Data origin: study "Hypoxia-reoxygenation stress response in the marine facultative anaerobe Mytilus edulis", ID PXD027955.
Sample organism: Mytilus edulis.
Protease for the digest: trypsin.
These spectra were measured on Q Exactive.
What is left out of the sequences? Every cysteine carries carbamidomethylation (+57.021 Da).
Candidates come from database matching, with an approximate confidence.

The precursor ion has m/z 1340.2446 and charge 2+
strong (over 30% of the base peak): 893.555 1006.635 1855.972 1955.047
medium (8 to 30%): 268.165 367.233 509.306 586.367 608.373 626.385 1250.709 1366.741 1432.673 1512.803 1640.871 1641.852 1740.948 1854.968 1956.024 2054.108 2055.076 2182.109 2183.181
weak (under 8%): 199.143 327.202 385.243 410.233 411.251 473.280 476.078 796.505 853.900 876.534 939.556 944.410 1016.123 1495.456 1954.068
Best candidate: VVSVIGAVVDVQFDEDLPPILNALR with an M+1 precursor
Confidence: 0.90
Modified residues: none; Molecular formula: C122H200N30O37; Monoisotopic mass: 2677.4691 Da; Protein match: ATP synthase subunit beta (MEDL_31158, A0A8S3S6H1); Position in protein: 57-81; Species: Mytilus edulis; Stretches of unproven order: S3-V4, I5-A7, F13-D14, E15-D16, P19-I20, N22-R25
Peak annotations: 473.280 is y4, 586.367 is y5, 796.505 is y7, 893.555 is y8, 1006.635 is y9, 1250.709 is y11, 1512.803 is y13, 1640.871 is y14, 1854.968 is y16, 199.143 is b2, 385.243 is b4, 626.385 is b7, 939.556 is b10, 876.534 is y8-NH3, 268.165 is b3-H2O, 367.233 is b4-H2O, 608.373 is b7-H2O, 327.202 is int GAVV, 509.306 is int PILNA, 1855.972 is y16 isotope